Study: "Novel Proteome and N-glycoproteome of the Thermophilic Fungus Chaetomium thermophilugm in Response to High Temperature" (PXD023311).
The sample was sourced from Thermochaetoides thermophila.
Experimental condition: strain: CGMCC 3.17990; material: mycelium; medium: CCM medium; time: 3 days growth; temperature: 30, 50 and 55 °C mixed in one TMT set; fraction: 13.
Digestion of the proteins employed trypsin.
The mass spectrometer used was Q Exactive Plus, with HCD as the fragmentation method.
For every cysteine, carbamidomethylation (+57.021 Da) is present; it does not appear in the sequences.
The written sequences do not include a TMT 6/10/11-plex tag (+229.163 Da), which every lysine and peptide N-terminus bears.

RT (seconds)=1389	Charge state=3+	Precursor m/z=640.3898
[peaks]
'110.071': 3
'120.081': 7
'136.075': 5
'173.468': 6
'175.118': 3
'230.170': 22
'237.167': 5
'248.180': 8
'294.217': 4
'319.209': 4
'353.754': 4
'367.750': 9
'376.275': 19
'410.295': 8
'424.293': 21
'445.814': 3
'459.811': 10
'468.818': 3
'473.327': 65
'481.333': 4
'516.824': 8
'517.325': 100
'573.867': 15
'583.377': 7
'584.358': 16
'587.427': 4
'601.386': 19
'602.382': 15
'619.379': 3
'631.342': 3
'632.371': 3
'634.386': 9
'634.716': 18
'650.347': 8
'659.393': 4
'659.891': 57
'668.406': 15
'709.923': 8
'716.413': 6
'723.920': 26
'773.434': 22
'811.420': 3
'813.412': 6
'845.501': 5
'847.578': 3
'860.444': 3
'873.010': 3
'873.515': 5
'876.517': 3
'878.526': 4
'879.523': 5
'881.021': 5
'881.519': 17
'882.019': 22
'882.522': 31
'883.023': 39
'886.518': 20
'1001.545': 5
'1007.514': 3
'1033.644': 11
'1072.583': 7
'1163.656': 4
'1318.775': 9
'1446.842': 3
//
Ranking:
  KFLADLGDQPK [99%]
Mods: only the fixed ones | Calculated monoisotopic mass: 1918.1496 Da | Share of listed intensity explained: 67% | Backbone bonds with an ion: 10 of 10 | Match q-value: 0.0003 | Taxon: Chaetomium thermophilum | Measured neutral mass: 1918.148 Da | Order taken from the database: none
Peak annotations: y1+ at 376.275, y2+ at 473.327, y2++ at 237.167, y3+ at 601.386, y4+ at 716.413, y5+ at 773.434, y6+ at 886.518, y7+ at 1001.545, y8+ at 1072.583, b1+ at 587.427, b1++ at 294.217, b2++ at 367.750, b3+ at 847.578, b3++ at 424.293, b4++ at 459.811, b5+ at 1033.644, b5++ at 517.325, b6++ at 573.867, b7++ at 602.382, b8+ at 1318.775, b8++ at 659.891, b9+ at 1446.842, b9++ at 723.920, y3-H2O+ at 583.377, y3-NH3+ at 584.358, p-H2O+++ at 634.386, p-NH3+++ at 634.716, F immonium at 120.081, whole tag at 230.170